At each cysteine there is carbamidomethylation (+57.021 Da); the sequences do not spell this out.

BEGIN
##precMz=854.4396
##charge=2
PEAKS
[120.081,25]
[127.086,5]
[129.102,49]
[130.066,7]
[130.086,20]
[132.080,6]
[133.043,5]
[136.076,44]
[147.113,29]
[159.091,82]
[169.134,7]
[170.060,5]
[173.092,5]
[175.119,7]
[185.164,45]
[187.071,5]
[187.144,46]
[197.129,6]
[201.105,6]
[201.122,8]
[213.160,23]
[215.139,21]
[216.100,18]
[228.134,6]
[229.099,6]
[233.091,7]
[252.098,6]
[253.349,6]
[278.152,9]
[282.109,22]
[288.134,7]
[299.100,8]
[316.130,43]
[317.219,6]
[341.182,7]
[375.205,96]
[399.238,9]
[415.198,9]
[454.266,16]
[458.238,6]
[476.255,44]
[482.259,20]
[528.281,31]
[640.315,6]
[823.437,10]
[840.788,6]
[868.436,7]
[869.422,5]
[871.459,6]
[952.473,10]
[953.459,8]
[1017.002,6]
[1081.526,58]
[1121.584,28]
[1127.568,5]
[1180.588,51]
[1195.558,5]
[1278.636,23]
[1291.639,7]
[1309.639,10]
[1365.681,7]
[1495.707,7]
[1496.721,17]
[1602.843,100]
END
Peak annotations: 147.113: y1 +K, 278.152: y2 +M, 375.205: y3 +P, 476.255: y4 +T, 823.437: y7 +SFL, 952.473: y8 +E, 1081.526: y9 +E, 1180.588: y10 +V, 1309.639: y11 +E, 1495.707: y12 +W, 213.160: b2 +VI, 399.238: b3 +W, 528.281: b4 +E, 129.102: y1-H2O, 130.086: y1-NH3, 458.238: y4-H2O, 1291.639: y11-H2O, 185.164: a2, 187.144: internal LT-CO, 197.129: internal LT-H2O, 201.105: internal PM-CO, 215.139: internal LT, 229.099: internal PM, 288.134: internal WE-CO, 316.130: internal WE, 415.198: internal WEV, 120.081: imm F, 159.091: imm W
Best match: VIWEVEESFLTPMK
Probability: 99%
Mods: none | Calculated mass: 1706.8589 Da | Matched intensity: 63% | Bond coverage: 10 of 13 | Protein match: Flavin-containing monooxygenase (NEMVEDRAFT_v1g185021, A7S2Z9) | Protein positions: 481-494 | Organism: Nematostella vectensis

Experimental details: The sample material stems from Nematostella vectensis. The peptides come from proteins digested with trypsin. Acquisition instrument: Q Exactive. Multiply charged fragments may be listed at their singly charged m/z, since the data were charge-deconvoluted.